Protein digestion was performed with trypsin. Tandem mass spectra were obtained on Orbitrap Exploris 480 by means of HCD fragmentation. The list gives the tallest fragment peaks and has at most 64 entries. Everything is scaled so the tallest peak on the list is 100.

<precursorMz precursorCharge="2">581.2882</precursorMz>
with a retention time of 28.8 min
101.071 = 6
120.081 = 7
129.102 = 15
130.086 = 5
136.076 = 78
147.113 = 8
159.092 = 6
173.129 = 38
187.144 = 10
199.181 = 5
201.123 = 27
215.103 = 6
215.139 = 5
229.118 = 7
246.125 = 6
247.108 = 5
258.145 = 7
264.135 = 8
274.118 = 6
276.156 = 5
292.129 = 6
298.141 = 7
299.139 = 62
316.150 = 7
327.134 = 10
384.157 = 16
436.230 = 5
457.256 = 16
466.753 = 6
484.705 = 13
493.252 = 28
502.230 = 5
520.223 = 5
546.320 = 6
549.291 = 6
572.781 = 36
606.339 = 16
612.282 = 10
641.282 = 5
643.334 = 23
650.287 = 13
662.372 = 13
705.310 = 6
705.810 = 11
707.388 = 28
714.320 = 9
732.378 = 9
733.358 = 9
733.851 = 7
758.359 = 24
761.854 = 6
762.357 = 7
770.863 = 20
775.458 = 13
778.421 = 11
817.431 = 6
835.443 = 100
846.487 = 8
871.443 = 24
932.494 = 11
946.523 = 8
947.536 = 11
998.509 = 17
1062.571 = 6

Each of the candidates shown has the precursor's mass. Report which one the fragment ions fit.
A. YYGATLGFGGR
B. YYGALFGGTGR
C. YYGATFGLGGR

(A)
Ion matches (b and y): 9 for A, 6 for B and 7 for C.

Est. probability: 99%
Peak labels:
ion	m/z
y4	436.230
y5 +G	493.252
y6 +L	606.339
y7 +T	707.388
y8 +A	778.421
y9 +G	835.443
y10 +Y	998.509
b2 +YY	327.134
b3 +G	384.157
y9-H2O	817.431
a2	299.139
precursor-NH3²⁺	572.781
int(TL-CO)	187.144
int(TL)	215.139
int(YGA)	292.129
imm. F	120.081
imm. Y	136.076